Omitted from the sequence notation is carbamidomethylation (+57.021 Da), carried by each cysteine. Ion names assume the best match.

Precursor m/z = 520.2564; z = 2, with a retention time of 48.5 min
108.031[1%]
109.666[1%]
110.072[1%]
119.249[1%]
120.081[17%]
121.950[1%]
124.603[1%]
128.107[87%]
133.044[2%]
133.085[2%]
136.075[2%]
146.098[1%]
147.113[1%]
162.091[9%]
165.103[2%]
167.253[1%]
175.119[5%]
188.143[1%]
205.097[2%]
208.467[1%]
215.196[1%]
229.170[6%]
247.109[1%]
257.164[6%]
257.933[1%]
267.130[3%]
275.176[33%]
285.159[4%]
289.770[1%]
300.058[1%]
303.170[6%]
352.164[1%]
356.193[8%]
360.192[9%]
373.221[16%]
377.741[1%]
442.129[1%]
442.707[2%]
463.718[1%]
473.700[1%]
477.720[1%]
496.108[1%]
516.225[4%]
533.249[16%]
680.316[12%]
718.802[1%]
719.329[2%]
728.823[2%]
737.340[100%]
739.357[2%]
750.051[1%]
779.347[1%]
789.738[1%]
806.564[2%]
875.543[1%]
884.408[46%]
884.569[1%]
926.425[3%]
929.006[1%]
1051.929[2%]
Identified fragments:
- 175.119: y1 +R
- 373.221: y3 +PT
- 533.249: y4 +C
- 267.130: y4^2+
- 680.316: y5 +F
- 737.340: y6 +G
- 884.408: y7 +F
- 442.707: y7^2+
- 303.170: b2 +[Acetyl]-LF
- 360.192: b3 +G
- 356.193: y3-NH3
- 516.225: y4-NH3
- 719.329: y6-H2O
- 285.159: b2-H2O
- 128.107: a1
- 275.176: a2
- 205.097: int FG
- 352.164: int FGF
- 120.081: imm F
- 133.044: imm C(cam)
Top candidate: [Acetyl]-LFGFCPTR
Confidence: confident
Elemental formula: C48H70N12O12S
Intensity explained: 83%
Bond coverage: 6 of 7
Organism: Homo sapiens
Neutral mass: 1038.498 Da

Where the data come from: The sample under study is from Homo sapiens. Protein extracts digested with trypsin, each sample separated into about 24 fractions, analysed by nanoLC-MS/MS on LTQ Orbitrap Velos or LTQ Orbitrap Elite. The digestion used trypsin. Frag. method: HCD.